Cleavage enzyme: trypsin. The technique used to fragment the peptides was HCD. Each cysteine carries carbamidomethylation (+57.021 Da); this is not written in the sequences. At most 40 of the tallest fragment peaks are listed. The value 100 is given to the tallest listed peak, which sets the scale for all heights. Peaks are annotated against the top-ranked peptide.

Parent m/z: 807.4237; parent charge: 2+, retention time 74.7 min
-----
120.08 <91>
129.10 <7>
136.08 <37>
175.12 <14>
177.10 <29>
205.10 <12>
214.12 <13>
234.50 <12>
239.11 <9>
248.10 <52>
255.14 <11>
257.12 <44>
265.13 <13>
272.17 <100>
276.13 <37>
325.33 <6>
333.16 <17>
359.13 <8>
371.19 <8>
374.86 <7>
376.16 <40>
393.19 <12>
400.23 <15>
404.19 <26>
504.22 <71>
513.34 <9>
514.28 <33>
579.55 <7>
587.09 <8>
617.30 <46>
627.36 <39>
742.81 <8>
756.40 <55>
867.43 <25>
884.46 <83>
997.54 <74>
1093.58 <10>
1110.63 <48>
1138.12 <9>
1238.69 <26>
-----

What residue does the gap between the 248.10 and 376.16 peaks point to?
The step is 128.06; glutamine (Q) has residue mass 128.06 and matches it.

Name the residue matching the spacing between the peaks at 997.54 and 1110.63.
Difference 113.09, in line with leucine or isoleucine (L/I) (residue mass 113.08).

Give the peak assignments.
272.17 [y2], 120.08 [Imm-F], 884.46 [y7], 997.54 [y8], 504.22 [b4], 756.40 [y6], 248.10 [b2], 1110.63 [y9], 617.30 [b5], 257.12 [int QQ], 376.16 [b3], 627.36 [y5], 276.13 [int FQ], 514.28 [y4], 1238.69 [y10], 404.19 [int FQQ], 867.43 [y7-NH3], 400.23 [y3], 175.12 [y1], 255.14 [y2-NH3], 371.19 [int LQE], 359.13 [b3-NH3]

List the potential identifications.
[Carbamyl]-GFQQLLQELNQPR (0.99)

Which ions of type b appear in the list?
b2, b3, b4 and b5.

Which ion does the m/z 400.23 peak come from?
m/z 400.23, ion y3, the last 3 residues (QPR), charge 1+.